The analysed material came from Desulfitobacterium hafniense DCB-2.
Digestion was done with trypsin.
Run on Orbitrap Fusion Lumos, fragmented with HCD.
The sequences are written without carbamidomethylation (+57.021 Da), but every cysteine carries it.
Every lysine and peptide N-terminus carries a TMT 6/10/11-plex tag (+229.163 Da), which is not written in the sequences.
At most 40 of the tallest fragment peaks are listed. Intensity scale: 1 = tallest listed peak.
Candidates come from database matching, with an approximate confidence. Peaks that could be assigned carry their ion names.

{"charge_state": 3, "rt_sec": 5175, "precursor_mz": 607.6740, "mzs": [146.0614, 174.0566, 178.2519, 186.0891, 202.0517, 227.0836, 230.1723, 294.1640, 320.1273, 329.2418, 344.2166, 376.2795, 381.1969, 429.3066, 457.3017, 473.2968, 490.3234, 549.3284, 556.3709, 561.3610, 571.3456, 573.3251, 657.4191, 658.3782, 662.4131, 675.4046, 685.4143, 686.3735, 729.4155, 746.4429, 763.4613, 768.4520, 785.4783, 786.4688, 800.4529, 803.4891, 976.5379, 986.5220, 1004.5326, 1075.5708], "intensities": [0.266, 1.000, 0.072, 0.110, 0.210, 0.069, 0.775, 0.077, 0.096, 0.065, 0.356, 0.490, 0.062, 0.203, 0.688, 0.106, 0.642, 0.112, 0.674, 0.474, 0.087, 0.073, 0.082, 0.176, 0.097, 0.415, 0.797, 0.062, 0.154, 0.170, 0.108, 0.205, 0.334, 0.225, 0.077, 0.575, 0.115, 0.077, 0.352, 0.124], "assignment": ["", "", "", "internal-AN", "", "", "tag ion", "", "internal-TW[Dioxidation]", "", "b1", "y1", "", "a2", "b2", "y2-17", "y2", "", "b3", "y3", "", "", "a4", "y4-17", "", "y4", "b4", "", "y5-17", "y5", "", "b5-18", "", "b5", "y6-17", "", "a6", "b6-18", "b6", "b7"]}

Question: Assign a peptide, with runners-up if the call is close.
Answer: NIVETW[Dioxidation]AANANK - 90%